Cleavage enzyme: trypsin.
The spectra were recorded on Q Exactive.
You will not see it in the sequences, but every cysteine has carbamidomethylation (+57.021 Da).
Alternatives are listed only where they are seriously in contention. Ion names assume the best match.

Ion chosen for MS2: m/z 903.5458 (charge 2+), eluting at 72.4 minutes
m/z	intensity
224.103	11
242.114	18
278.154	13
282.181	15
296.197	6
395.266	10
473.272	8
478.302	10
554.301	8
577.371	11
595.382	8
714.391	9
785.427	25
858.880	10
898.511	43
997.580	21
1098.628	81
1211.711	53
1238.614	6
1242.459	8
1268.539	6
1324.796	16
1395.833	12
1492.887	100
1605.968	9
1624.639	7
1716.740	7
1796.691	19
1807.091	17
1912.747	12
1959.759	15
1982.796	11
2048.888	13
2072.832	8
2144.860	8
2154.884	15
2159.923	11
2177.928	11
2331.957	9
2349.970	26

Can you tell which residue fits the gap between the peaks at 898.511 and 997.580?
The step is 99.069; valine (V) has residue mass 99.068 and matches it.

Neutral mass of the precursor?
Neutral mass: 1805.077 Da; formula: (m/z − 1.00728) × 2.

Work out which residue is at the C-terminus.
Arginine, i.e. R.

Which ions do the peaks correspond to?
mz,ion
714.39,y6
785.43,y7 +A
898.51,y8 +L
997.58,y9 +V
1098.63,y10 +T
1211.71,y11 +I
1324.80,y12 +L
1395.83,y13 +A
1492.89,y14 +P
1605.97,y15 +L
595.38,b6
296.20,b3-18
577.37,b6-18
282.18,LPA internal
395.27,LPAL internal

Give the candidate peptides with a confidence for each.
VTLPALITVLAEANKPR
Probability correct: 99%
Alternatives: none

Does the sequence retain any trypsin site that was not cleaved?
No missed cleavages.

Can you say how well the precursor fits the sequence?
The calculated m/z is 903.5460, so the error is -0.2 ppm.

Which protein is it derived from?
Electron transfer flavoprotein subunit beta (etfB, A0A0B7GYW9, Treponema phagedenis), residues 170 to 186.

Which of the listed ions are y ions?
y6, y7, y8, y9, y10, y11, y12, y13, y14 and y15.